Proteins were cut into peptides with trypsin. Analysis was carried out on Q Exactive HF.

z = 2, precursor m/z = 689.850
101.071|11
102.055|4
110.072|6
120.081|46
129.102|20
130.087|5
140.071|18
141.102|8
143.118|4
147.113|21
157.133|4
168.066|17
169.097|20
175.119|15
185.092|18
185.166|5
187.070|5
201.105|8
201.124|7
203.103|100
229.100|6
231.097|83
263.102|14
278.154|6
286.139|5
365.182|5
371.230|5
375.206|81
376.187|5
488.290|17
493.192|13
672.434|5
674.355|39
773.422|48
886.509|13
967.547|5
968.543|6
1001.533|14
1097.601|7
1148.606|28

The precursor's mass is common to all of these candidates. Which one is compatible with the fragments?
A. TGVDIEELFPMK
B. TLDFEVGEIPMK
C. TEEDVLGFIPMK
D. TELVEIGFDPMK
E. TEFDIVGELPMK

E.

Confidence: 0.99
Ion assignments:
mz,ion
147.113,y1
278.154,y2
375.206,y3
488.290,y4
674.355,y6
773.422,y7
886.509,y8
1001.533,y9
1148.606,y10
231.097,b2
493.192,b4
129.102,y1-H2O
130.087,y1-NH3
203.103,a2
187.070,int(GE)
201.105,int(PM-CO)
229.100,int(PM)
263.102,int(FD)
286.139,int(VGE)
376.187,int(FDI)
102.055,imm E
120.081,imm F